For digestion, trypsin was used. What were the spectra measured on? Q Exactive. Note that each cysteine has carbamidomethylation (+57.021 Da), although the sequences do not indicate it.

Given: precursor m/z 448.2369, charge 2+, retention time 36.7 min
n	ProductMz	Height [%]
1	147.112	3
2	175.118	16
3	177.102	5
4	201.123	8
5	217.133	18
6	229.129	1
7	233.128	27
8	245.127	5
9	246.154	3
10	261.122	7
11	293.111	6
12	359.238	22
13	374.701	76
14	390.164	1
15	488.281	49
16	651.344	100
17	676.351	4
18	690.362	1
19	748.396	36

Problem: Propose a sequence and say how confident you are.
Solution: FPYEIAR (prob. 98%)

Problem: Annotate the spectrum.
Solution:
y1+ 175.118
a2+ 217.133
y2-NH3+ 229.129
int. PY-CO 233.128
b2+ 245.127
y2+ 246.154
int. PY 261.122
int. YE 293.111
y3+ 359.238
y6++ 374.701
int. PYE 390.164
y4+ 488.281
y5+ 651.344
y6+ 748.396

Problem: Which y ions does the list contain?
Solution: y1, y2, y3, y4, y5 and y6.

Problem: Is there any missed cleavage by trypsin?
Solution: No site was missed.